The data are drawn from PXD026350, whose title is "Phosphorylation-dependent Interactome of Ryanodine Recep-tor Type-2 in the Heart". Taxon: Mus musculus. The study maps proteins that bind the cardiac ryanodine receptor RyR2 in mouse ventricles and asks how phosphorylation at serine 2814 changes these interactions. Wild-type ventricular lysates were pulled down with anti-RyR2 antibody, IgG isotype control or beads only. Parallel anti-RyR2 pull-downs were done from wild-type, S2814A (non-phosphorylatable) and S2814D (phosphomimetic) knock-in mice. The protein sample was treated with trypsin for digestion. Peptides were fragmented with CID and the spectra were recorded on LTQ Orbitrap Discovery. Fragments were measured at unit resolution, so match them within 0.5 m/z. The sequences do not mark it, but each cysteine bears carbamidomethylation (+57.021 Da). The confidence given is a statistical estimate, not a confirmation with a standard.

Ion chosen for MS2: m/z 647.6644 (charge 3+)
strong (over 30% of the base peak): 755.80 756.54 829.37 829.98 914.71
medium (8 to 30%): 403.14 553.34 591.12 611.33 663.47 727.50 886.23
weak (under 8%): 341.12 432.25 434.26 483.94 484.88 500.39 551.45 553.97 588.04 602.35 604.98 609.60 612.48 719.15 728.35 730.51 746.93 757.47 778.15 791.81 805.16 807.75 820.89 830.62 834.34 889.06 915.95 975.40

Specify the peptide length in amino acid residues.
Residues: 18.

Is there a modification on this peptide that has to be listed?
The answer is no.

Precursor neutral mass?
Result 1939.971 Da; calc: (m/z − 1.00728) × 3.

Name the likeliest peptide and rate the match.
  IGIFGQDEDVTSKAFTGR, probability 99%

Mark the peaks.
755.80 y(14)^2+ | 829.37 y(15)^2+ | 914.71 y(17)^2+ | 727.50 y(13)^2+ | 886.23 y(16)^2+ | 663.47 y(12)^2+ | 591.12 y(16)^3+ | 403.14 a(4) | 553.34 y(15)^3+ | 434.26 y(8)^2+ | 551.45 y(5) | 483.94 y(9)^2+ | 805.16 b(15)^2+ | 975.40 b(9)

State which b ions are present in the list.
b9 and b15.